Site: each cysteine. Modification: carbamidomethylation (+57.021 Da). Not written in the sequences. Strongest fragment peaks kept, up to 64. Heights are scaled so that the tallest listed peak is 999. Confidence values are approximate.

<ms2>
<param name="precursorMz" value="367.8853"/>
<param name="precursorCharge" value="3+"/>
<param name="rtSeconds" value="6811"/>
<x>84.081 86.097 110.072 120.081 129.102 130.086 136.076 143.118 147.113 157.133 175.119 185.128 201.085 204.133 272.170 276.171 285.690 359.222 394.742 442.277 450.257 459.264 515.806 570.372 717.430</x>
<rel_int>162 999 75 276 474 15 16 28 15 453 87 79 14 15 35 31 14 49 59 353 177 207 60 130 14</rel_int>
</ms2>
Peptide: ALEAFKGLPR (more likely than not, 70%); else AIEAFKGLPR (less likely, 30%)
The I/L forms fit the peaks equally well.
Neutral mass: 1100.634 Da
Peak annotations for the first candidate: 175.12 y1, 272.17 y2, 442.28 y4, 570.37 y5, 285.69 y5++, 359.22 y6++, 394.74 y7++, 459.26 y8++, 515.81 y9++, 185.13 b2, 450.26 y8-H2O++, 157.13 a2, 201.09 int(EA), 276.17 int(FK), 84.08 K-NH3 immonium, 86.10 L/I immonium, 120.08 F immonium

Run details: Organism: Pseudomonas putida KT2440. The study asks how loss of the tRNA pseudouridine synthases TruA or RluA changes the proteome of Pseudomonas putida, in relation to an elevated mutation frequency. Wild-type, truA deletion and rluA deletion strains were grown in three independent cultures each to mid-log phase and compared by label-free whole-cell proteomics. The sample: strain: PaW85 (KT2440 isogenic); material: whole cells; genotype: truA deletion; medium: M9 glucose + casamino acids; time: mid-log phase. The protease used was trypsin. MS used: LTQ Orbitrap XL.